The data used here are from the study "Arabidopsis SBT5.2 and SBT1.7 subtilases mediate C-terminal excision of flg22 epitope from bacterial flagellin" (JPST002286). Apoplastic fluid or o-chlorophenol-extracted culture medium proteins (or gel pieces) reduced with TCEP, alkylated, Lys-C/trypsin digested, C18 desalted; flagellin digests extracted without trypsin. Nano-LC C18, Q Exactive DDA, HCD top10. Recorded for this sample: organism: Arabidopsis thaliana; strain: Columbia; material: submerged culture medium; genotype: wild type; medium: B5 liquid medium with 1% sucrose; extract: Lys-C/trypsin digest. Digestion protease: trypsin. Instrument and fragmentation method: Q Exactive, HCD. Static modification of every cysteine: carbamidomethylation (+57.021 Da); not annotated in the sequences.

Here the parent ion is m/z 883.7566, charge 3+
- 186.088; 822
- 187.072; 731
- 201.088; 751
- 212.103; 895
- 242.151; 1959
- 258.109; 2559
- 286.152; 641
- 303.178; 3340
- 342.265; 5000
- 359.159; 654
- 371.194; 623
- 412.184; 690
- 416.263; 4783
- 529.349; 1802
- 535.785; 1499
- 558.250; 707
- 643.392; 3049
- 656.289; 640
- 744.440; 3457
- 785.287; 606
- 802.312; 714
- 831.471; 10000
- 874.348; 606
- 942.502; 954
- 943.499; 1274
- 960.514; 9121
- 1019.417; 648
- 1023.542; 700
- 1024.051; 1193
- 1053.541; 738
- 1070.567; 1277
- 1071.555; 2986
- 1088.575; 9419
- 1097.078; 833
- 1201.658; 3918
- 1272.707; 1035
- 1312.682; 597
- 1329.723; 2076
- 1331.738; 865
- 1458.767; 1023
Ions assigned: 831.471 y7 | 1088.575 y9 | 960.514 y8 | 416.263 y3 | 1201.658 y10 | 744.440 y6 | 303.178 y2 | 643.392 y5 | 1071.555 y9-NH3 | 258.109 int. QE | 1329.723 y12 | 242.151 int. LQ | 529.349 y4 | 535.785 y9-H2O++ | 1070.567 y9-H2O | 943.499 y8-NH3 | 1272.707 y11 | 1458.767 y13 | 942.502 y8-H2O | 186.088 int. AN | 201.088 int. AE | 187.072 b2 | 802.312 b8-H2O | 359.159 int. TAEG | 1019.417 b10 | 286.152 y2-NH3 | 371.194 int. LQE | 1312.682 y12-NH3
Suggested sequence: N[Deamidated]ANDGM[Oxidation]SLAQTAEGALQESTNILQR - 45% or NAN[Deamidated]DGM[Oxidation]SLAQTAEGALQESTNILQR - 30% or NANDGM[Oxidation]SLAQTAEGALQESTNILQR at M+1 - 10% or NANDGM[Oxidation]SLAQ[Deamidated]TAEGALQESTNILQR - 5%
Protein: Flagellin (fliC, Q884Y7)